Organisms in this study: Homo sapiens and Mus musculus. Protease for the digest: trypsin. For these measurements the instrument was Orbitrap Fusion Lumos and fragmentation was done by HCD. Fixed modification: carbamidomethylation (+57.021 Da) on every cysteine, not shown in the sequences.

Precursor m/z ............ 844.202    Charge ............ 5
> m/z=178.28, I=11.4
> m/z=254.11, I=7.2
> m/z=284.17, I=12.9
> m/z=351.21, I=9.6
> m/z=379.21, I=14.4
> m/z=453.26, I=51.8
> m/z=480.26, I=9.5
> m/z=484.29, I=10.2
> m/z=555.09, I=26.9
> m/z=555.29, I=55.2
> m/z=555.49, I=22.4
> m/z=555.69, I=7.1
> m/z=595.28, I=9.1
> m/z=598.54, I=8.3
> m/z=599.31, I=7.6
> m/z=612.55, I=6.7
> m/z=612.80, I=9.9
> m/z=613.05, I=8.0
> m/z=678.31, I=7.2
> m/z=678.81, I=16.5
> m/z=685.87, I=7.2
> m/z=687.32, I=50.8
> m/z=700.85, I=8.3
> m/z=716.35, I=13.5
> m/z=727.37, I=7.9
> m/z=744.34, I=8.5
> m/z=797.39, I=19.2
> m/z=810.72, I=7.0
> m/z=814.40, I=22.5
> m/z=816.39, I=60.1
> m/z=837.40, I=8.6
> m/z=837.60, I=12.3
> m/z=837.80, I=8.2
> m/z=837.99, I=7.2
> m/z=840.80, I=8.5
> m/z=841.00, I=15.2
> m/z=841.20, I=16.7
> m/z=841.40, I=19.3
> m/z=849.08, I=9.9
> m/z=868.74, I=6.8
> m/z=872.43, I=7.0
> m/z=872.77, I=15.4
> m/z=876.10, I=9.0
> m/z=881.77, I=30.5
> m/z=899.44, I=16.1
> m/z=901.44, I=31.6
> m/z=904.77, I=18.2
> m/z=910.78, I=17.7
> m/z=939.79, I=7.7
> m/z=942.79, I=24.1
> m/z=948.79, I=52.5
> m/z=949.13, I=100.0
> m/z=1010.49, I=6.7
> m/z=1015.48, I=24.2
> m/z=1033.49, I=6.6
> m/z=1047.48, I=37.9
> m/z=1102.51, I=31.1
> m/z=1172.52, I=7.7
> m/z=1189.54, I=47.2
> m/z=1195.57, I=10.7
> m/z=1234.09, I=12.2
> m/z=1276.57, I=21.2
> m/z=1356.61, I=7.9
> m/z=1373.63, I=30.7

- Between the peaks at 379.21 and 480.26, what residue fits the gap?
  Difference 101.05, in line with threonine (T) (residue mass 101.05).

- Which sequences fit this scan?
  GALHTVSHEDIRDIRNSTGSQDGPVSNPSSSNSSQDSLHK
Match probability: 99%
Runners-up: none

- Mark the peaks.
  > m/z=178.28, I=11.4 [?]
> m/z=254.11, I=7.2 [?]
> m/z=284.17, I=12.9 [y2]
> m/z=351.21, I=9.6 [a4]
> m/z=379.21, I=14.4 [b4]
> m/z=453.26, I=51.8 [?]
> m/z=480.26, I=9.5 [b5]
> m/z=484.29, I=10.2 [y4]
> m/z=555.09, I=26.9 [?]
> m/z=555.29, I=55.2 [?]
> m/z=555.49, I=22.4 [?]
> m/z=555.69, I=7.1 [?]
> m/z=595.28, I=9.1 [y11++]
> m/z=598.54, I=8.3 [?]
> m/z=599.31, I=7.6 [y5]
> m/z=612.55, I=6.7 [?]
> m/z=612.80, I=9.9 [?]
> m/z=613.05, I=8.0 [?]
> m/z=678.31, I=7.2 [y13-H2O++]
> m/z=678.81, I=16.5 [y13-NH3++]
> m/z=685.87, I=7.2 [?]
> m/z=687.32, I=50.8 [y13++]
> m/z=700.85, I=8.3 [?]
> m/z=716.35, I=13.5 [b13++]
> m/z=727.37, I=7.9 [y6]
> m/z=744.34, I=8.5 [y14++]
> m/z=797.39, I=19.2 [b22+++]
> m/z=810.72, I=7.0 [?]
> m/z=814.40, I=22.5 [y7]
> m/z=816.39, I=60.1 [b23+++]
> m/z=837.40, I=8.6 [y16++]
> m/z=837.60, I=12.3 [?]
> m/z=837.80, I=8.2 [?]
> m/z=837.99, I=7.2 [?]
> m/z=840.80, I=8.5 [parent-NH3^5]
> m/z=841.00, I=15.2 [parent-NH3^5 M+1]
> m/z=841.20, I=16.7 [parent-NH3^5 M+2]
> m/z=841.40, I=19.3 [parent-NH3^5 M+3]
> m/z=849.08, I=9.9 [?]
> m/z=868.74, I=6.8 [?]
> m/z=872.43, I=7.0 [?]
> m/z=872.77, I=15.4 [?]
> m/z=876.10, I=9.0 [?]
> m/z=881.77, I=30.5 [b25+++]
> m/z=899.44, I=16.1 [b16-NH3++]
> m/z=901.44, I=31.6 [y8]
> m/z=904.77, I=18.2 [?]
> m/z=910.78, I=17.7 [b26+++]
> m/z=939.79, I=7.7 [?]
> m/z=942.79, I=24.1 [?]
> m/z=948.79, I=52.5 [b27+++]
> m/z=949.13, I=100.0 [b27+++ M+1]
> m/z=1010.49, I=6.7 [?]
> m/z=1015.48, I=24.2 [y9]
> m/z=1033.49, I=6.6 [?]
> m/z=1047.48, I=37.9 [b10]
> m/z=1102.51, I=31.1 [y10]
> m/z=1172.52, I=7.7 [y11-NH3]
> m/z=1189.54, I=47.2 [y11]
> m/z=1195.57, I=10.7 [b22++]
> m/z=1234.09, I=12.2 [?]
> m/z=1276.57, I=21.2 [y12]
> m/z=1356.61, I=7.9 [y13-NH3]
> m/z=1373.63, I=30.7 [y13]

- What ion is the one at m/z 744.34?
  What appears at m/z 744.34 is y14++, namely the last 14 residues (NPSSSNSSQDSLHK), charge 2+.

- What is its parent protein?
  Liprin-alpha-1 (PPFIA1, Q13136, Homo sapiens), residues 757 to 796.

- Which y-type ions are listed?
  y2, y4, y5, y6, y7, y8, y9, y10, y11, y12, y13, y14 and y16.

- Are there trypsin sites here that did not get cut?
  2, on the C-terminal side of R12 and R15.